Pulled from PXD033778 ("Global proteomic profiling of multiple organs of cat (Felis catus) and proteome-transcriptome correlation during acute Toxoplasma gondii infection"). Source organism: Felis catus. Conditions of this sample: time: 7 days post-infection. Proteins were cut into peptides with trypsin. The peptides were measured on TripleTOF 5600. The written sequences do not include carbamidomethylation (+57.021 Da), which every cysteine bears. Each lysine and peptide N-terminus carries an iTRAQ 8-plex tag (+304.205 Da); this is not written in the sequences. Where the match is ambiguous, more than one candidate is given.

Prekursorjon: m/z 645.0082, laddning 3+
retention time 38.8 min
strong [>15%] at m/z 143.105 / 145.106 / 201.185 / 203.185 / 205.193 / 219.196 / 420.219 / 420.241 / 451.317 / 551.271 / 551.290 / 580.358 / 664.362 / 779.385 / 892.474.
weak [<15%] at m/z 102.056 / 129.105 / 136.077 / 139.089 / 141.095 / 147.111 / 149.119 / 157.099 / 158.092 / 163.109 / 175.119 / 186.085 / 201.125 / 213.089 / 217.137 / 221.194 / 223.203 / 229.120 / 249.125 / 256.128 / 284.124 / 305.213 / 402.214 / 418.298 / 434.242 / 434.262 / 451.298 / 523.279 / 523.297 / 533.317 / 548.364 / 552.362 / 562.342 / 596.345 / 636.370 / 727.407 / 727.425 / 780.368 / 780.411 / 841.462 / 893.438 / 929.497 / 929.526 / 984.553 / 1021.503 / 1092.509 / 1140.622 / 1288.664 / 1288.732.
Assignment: DMIDLEANFEK
Reliability: 0.99
Modified residues: only the fixed ones | Formula: C71[13C]14H137N19[15N]2O27S | Theoretical neutral mass: 1932.0124 Da | Error: -5.0 ppm | Bonds covered: 10 of 10 | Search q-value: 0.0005 | From protein: V-type proton ATPase subunit a (ATP6V0A1, A0ABI7X4V1) | Location: 93-103 | Taxon: Felis catus | Residues the ladder does not order: none
Annotation: imm E = 102.056 | internal-AN-CO = 158.092 | internal-AN = 186.085 | whole tag = 305.213 | b1 = 420.241 | y1 = 451.317 | a2 = 523.279 | b2 = 551.271 | y2-H2O = 562.342 | y2 = 580.358 | a3 = 636.370 | b3 = 664.362 | y3 = 727.425 | b4 = 779.385 | y4 = 841.462 | b5 = 892.474 | b6 = 1021.503